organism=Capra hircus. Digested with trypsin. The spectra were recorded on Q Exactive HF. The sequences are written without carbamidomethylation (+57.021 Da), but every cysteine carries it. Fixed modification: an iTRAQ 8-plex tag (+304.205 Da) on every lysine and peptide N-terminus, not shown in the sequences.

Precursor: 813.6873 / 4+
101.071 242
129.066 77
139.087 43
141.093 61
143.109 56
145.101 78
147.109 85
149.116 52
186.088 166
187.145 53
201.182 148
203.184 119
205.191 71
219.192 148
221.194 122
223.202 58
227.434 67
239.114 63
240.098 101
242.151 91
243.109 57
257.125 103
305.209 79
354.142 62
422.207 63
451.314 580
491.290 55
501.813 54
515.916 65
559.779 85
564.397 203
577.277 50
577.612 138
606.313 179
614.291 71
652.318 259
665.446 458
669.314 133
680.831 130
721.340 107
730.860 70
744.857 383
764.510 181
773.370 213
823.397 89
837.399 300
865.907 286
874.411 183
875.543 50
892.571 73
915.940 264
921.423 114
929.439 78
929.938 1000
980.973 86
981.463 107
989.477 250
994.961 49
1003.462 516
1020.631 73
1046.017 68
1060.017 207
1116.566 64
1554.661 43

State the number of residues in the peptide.
The peptide has 24 residues.

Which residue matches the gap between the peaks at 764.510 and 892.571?
The observed gap, 128.061, agrees with the residue mass of glutamine (Q), 128.059.

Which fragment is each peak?
m/z 929.94: b15^2+
m/z 451.31: y1
m/z 1003.46: b16^2+
m/z 665.45: y3
m/z 744.86: b11^2+
m/z 837.40: b13^2+
m/z 865.91: b14^2+
m/z 652.32: b9^2+
m/z 101.07: imm(Q)
m/z 773.37: b12^2+
m/z 1060.02: b17^2+
m/z 564.40: y2
m/z 764.51: y4
m/z 606.31: b2
m/z 186.09: internal-GQ
m/z 680.83: b10^2+
m/z 921.42: b15-NH3^2+
m/z 721.34: b3
m/z 257.13: internal-QQ
m/z 242.15: internal-IQ
m/z 559.78: b7^2+
m/z 305.21: tag ion
m/z 892.57: y5
m/z 1020.63: y6
m/z 1116.57: b18^2+
m/z 243.11: internal-GQG
m/z 491.29: b1
m/z 501.81: y6-H2O^2+
m/z 875.54: y5-NH3
m/z 994.96: b16-NH3^2+

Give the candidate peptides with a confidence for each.
1) WDDRGPSGQGQGQGQFLIQQVTLK, 99%

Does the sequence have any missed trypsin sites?
1 altogether: after R4.